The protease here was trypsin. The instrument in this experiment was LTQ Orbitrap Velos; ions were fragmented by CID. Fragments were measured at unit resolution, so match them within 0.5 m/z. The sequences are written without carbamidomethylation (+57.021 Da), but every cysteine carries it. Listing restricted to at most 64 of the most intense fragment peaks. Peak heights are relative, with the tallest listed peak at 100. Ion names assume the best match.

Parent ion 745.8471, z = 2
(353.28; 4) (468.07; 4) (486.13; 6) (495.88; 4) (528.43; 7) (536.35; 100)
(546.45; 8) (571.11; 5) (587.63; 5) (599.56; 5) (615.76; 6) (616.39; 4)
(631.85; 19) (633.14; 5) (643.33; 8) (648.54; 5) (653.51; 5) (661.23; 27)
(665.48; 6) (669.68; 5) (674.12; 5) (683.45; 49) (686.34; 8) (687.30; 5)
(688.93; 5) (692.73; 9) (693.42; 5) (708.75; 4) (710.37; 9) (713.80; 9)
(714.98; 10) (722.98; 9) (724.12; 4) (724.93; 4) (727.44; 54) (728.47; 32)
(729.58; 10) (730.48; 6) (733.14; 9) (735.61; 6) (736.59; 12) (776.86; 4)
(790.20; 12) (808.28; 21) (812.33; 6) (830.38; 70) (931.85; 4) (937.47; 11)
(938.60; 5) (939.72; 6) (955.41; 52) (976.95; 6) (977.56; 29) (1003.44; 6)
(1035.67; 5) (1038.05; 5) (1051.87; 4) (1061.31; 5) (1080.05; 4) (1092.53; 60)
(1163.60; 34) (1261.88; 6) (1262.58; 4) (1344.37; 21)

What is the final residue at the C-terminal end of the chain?
Lysine (K).

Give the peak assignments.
[(536.35, "y4"), (631.85, "y10^2"), (643.33, "b6-H2O"), (661.23, "b6"), (683.45, "y5"), (808.28, "b7"), (812.33, "y6-H2O"), (830.38, "y6"), (937.47, "b8-H2O"), (938.60, "b8-H2O 13C"), (955.41, "b8"), (977.56, "y7"), (1092.53, "y8"), (1163.60, "y9"), (1262.58, "y10"), (1344.37, "b11")]

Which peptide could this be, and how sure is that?
LDVADFFM[Oxidation]PYEK (high)